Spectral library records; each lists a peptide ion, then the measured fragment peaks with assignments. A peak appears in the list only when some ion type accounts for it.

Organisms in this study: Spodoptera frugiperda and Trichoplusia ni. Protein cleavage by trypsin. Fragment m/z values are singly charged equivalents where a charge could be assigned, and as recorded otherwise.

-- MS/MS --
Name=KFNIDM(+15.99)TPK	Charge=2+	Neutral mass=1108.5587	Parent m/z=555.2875
m/e,I(rel),label
129.10,1.00,y(1)-H2O
834.40,0.55,y(7)
981.46,0.54,y(8)
917.47,0.42,y(8)-CH4SO
244.17,0.40,y(2)
147.11,0.22,y(1)
492.25,0.13,y(4)
546.78,0.13,precursor-NH3 2+
770.40,0.10,y(7)-CH4SO
720.37,0.10,y(6)
543.28,0.08,y(5)-CH4SO
120.08,0.07,Imm-F
130.09,0.07,y(1)-NH3
Confidence in the match: confident

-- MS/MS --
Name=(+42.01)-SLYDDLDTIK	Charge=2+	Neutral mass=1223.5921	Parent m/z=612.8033
m/e,I(rel),label
819.41,1.00,y(7)
982.48,0.89,y(8)
136.08,0.56,Imm-Y
225.12,0.25,b(2)-H2O
704.38,0.23,y(6)
361.24,0.13,y(3)
147.11,0.08,y(1)
476.27,0.07,y(4)
589.36,0.07,y(5)
129.10,0.05,y(1)-H2O
130.09,0.03,y(1)-NH3
Confidence in the match: confident

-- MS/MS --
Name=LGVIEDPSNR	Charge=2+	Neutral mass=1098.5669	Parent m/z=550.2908
m/e,I(rel),label
473.25,1.00,y(4)
830.40,0.64,y(7)
717.32,0.61,y(6)
270.18,0.28,b(3)
986.49,0.27,y(9)
588.27,0.24,y(5)
171.11,0.10,b(2)
185.17,0.07,VI-CO internal
929.47,0.07,y(8)
355.27,0.05,a(4)
456.22,0.04,y(4)-NH3
243.13,0.04,IE internal
358.16,0.03,IED internal
213.16,0.03,VI internal
699.31,0.03,y(6)-H2O
399.22,0.03,GVIE internal
215.14,0.02,IE-CO internal
175.12,0.02,y(1)
383.27,0.02,b(4)
700.29,0.02,y(6)-NH3
813.38,0.01,y(7)-NH3
455.24,0.01,y(4)-H2O
571.25,0.01,y(5)-NH3
376.20,0.01,y(3)
143.12,0.01,a(2)
968.48,0.01,y(9)-H2O
Confidence in the match: confident